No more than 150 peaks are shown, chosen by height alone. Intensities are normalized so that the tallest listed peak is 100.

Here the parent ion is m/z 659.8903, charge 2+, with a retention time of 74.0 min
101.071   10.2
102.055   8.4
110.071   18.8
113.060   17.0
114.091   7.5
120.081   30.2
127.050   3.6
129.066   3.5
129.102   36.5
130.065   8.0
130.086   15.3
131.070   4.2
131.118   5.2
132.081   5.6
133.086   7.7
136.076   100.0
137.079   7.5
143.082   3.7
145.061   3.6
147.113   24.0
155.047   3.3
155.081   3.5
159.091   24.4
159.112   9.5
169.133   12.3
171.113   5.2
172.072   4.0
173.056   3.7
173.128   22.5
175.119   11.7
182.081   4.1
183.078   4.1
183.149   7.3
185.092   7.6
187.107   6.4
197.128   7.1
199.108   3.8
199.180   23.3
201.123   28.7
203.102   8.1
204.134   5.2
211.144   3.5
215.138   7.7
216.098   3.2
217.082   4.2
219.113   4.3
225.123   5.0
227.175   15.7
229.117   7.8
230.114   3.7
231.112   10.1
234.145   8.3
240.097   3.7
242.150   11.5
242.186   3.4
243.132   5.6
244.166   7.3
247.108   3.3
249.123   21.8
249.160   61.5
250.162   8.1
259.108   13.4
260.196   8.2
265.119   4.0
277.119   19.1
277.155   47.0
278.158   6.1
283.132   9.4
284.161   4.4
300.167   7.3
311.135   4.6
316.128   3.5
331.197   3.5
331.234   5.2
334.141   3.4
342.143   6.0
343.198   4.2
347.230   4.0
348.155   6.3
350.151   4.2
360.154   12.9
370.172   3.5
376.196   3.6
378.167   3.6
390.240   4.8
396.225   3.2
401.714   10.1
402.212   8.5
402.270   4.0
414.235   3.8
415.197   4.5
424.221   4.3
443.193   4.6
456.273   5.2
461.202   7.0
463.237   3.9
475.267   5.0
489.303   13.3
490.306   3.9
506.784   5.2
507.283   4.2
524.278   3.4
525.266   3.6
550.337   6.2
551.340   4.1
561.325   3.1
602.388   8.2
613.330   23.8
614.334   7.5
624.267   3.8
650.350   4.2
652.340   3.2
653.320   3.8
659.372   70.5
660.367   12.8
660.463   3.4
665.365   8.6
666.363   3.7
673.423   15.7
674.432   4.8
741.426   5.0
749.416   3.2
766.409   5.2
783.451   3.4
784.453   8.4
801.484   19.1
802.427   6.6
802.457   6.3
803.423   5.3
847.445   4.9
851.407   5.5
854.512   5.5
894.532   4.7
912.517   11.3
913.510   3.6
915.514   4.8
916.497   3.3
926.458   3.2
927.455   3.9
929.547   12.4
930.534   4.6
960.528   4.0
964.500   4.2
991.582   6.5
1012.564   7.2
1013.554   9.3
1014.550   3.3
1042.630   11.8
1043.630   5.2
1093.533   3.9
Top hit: LYLQQALSAAIK
Chance of being right: 99%
Formula: C61H103N15O17
Theoretical neutral mass: 1317.7656 Da
Error: +0.3 ppm
Observed mass: 1317.766 Da
Fragment ions:
101.071 → immonium Q
129.102 → y1-H2O
130.086 → y1-NH3
136.076 → immonium Y
137.079 → immonium Y M+1
147.113 → y1
230.114 → internal SAA
242.186 → y2-H2O
249.160 → a2
250.162 → a2 M+1
260.196 → y2
277.155 → b2
278.158 → b2 M+1
331.234 → y3
343.198 → internal ALSA
390.240 → b3
402.270 → y4
456.273 → y9-H2O²⁺
489.303 → y5
490.306 → y5 M+1
602.388 → y6
673.423 → y7
784.453 → y8-NH3
801.484 → y8
912.517 → y9-NH3
929.547 → y9
1042.630 → y10
1043.630 → y10 M+1

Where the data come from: Source species: Drosophila melanogaster. The protease here was trypsin. Fragmentation: HCD; instrument: Q Exactive.